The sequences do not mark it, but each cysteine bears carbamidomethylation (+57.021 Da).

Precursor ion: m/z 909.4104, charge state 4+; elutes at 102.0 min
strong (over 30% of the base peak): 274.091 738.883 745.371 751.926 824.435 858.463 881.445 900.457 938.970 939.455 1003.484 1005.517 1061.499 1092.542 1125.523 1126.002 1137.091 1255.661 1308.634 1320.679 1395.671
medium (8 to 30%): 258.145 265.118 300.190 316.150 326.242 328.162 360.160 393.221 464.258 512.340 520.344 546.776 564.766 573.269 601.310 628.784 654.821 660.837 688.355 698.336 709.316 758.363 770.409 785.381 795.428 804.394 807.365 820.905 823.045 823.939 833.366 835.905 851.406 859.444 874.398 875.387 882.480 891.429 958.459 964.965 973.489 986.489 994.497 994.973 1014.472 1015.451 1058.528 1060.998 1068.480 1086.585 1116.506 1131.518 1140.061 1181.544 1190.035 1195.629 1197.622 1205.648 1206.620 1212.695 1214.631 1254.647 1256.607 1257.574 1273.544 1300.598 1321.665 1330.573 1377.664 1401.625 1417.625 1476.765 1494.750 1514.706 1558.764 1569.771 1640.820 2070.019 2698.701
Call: ISEKPGASEDNQEEDEDDGLGVDLSFIGSHAFAR
Assignment confidence: 99%
Mods: none; Formula: C153H232N42O61; Monoisotopic mass: 3633.6343 Da; Error: -6.0 ppm; Cleavages seen: 22 of 33; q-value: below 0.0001; Neutral mass: 3633.612 Da; Order not fixed by the main ion series: I1-S8, E9-D10, G21-V22, F32-R34
Explained peaks: y3 = 393.221, y4 = 464.258, y5 = 601.310, y6 = 688.355, y7 = 745.371, y8 = 858.463, y9 = 1005.517, y10 = 1092.542, y10 2+ = 546.776, y11 = 1205.648, y12 = 1320.679, y12 2+ = 660.837, y14 = 1476.765, y14 2+ = 738.883, y15 2+ = 795.428, y16 2+ = 823.939, y17 2+ = 881.445, y18 2+ = 938.970, y19 2+ = 1003.484, y20 2+ = 1060.998, y21 2+ = 1125.523, y22 2+ = 1190.035, y24 3+ = 874.398, b8 = 770.409, b10 = 1014.472, b11 2+ = 564.766, b12 2+ = 628.784, y19-H2O 2+ = 994.497, y19-NH3 2+ = 994.973, y21-H2O 2+ = 1116.506, y22-NH3 2+ = 1181.544, int IGS = 258.145, int DLS = 316.150, y16 2+ isotope = 824.435, y20 2+ isotope = 1061.499

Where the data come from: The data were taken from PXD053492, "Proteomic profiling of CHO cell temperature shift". Organism of origin: Cricetulus griseus. Digestion was done with trypsin. Acquisition: HCD on Orbitrap Eclipse.